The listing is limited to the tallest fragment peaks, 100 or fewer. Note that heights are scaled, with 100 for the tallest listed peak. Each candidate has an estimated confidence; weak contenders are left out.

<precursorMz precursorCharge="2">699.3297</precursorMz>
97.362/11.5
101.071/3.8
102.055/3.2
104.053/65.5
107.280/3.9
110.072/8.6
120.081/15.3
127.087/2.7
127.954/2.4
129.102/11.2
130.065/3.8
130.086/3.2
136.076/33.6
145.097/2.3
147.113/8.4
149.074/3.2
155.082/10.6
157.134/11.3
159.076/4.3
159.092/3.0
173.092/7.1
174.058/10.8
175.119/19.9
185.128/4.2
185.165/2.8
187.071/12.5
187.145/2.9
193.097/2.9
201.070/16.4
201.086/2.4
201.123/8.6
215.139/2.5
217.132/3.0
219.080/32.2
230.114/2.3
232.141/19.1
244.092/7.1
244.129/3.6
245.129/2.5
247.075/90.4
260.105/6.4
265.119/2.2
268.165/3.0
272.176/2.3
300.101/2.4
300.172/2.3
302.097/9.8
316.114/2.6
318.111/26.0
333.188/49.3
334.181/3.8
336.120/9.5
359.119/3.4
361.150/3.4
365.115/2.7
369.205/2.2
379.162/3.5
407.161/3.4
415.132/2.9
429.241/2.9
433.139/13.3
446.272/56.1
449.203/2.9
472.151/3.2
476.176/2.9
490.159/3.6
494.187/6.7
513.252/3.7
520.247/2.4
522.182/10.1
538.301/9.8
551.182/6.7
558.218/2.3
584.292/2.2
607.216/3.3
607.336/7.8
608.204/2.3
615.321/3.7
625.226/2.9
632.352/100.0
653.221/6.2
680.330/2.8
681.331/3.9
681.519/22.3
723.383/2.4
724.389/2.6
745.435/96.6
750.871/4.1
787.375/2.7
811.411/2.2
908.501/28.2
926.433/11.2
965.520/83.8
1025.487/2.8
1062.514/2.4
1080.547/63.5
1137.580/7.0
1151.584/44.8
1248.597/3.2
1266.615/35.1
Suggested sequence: MDADGYLWITGR
Posterior probability: 99%
Modifications: none; Chemical formula: C62H92N16O19S; Theoretical neutral mass: 1396.6445 Da; Precursor error: +0.2 ppm; Share of listed intensity explained: 74%; Backbone bonds with an ion: 11 of 11; Source protein: AMP-dependent synthetase and ligase (Pden_2005, A1B3K3); Position in protein: 457-468; Organism: Paracoccus denitrificans; Observed mass: 1396.645 Da; Residues whose order the peaks leave open: none
Interpreted peaks: 104.053 [immonium M]; 136.076 [immonium Y]; 159.076 [internal TG]; 159.092 [immonium W]; 175.119 [y1]; 187.071 [internal DA]; 187.145 [internal IT-CO]; 215.139 [internal IT]; 219.080 [a2]; 232.141 [y2]; 244.092 [internal ADG]; 247.075 [b2]; 272.176 [internal LW-CO]; 300.101 [b3-H2O]; 300.172 [internal LW]; 302.097 [internal DAD]; 318.111 [b3]; 333.188 [y3]; 336.120 [internal DGY]; 359.119 [internal DADG]; 415.132 [b4-H2O]; 429.241 [y4-NH3]; 433.139 [b4]; 446.272 [y4]; 449.203 [internal DGYL]; 472.151 [b5-H2O]; 490.159 [b5]; 615.321 [y5-NH3]; 625.226 [a6]; 632.352 [y5]; 653.221 [b6]; 745.435 [y6]; 908.501 [y7]; 965.520 [y8]; 1080.547 [y9]; 1151.584 [y10]; 1248.597 [y11-H2O]; 1266.615 [y11]

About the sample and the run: The sample was prepared from Paracoccus denitrificans SD1. The digest was prepared with trypsin. The instrument was Orbitrap Exploris 480, and the fragmentation method was HCD.